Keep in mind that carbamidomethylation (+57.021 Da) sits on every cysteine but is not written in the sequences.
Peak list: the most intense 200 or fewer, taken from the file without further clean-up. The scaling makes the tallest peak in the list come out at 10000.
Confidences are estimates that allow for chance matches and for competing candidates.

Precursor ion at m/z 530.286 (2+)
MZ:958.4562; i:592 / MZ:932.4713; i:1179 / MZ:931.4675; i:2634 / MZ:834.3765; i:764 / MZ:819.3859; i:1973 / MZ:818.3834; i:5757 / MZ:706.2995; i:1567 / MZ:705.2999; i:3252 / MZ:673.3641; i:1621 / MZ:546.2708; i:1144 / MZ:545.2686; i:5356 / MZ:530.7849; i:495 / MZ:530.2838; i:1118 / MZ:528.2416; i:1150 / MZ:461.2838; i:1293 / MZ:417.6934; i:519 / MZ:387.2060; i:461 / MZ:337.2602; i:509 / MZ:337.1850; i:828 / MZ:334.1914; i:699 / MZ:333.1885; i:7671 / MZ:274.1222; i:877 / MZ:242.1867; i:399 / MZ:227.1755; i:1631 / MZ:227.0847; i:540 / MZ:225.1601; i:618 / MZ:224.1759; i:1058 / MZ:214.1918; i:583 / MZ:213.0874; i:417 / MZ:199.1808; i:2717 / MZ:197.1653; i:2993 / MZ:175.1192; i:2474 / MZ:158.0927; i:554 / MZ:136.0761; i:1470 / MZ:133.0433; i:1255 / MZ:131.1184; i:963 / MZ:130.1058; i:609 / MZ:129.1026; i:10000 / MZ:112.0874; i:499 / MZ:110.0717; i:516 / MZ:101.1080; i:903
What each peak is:
y1+ +R	175.1192
y6+	705.2999
y7+ +L	818.3834
y8+ +L	931.4675
b2+ +KL	242.1867
y1-NH3+	158.0927
b2-H2O+	224.1759
b2-NH3+	225.1601
b3-H2O+	337.2602
a1+	101.1080
a2+	214.1918
precursor++	530.2838
imm. R-NH3	112.0874
imm. C(cam)	133.0433
precursor++ isotope	530.7849
y6+ isotope	706.2995
y7+ isotope	819.3859
y8+ isotope	932.4713
Candidate: KLLAPDCSR
Posterior probability: 99%
Also possible: none
Modified residues: only the fixed ones
Chemical formula: C44H78N14O14S
Explained intensity: 37%
Bond coverage: 4 of 8
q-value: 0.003
From protein: Unconventional myosin-VIIb (MYO7B, A0A5F5PGA0)
Neutral mass: 1058.557 Da

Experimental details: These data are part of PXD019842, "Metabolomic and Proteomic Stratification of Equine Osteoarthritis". The specimen is from Equus caballus. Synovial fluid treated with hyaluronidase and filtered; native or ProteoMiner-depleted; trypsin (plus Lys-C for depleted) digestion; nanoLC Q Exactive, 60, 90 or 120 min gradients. Sample details: material: synovial fluid; extract: native (no depletion). Protease for the digest: trypsin. Data acquired on Q Exactive.